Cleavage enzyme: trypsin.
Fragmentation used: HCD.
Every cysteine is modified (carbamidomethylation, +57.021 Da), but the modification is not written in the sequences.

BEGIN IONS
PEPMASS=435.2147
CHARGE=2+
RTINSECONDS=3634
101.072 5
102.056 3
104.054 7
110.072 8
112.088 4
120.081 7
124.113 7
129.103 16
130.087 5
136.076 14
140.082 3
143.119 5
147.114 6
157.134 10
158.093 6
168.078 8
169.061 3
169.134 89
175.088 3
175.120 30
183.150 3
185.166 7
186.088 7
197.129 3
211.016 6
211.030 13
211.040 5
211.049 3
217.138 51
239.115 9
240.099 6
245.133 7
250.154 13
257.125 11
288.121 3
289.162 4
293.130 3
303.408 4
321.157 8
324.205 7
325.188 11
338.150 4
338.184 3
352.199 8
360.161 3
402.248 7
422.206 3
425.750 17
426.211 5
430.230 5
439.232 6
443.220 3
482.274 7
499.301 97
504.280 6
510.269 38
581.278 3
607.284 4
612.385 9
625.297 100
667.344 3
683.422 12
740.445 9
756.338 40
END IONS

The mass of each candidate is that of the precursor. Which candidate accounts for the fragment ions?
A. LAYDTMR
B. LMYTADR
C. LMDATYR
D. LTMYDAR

LMDATYR, candidate C.

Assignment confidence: very strong
Interpreted peaks:
y5	625.297
a2	217.138
y6	756.338
y4	510.269
y1	175.120
Y immonium	136.076
y2-NH3	321.157
M immonium	104.054
b2	245.133
y1-NH3	158.093
y3	439.232
parent-H2O++	426.211
y5-H2O	607.284
R-NH3 immonium	112.088
y3-NH3	422.206
y2	338.184
b3	360.161
int(DAT)	288.121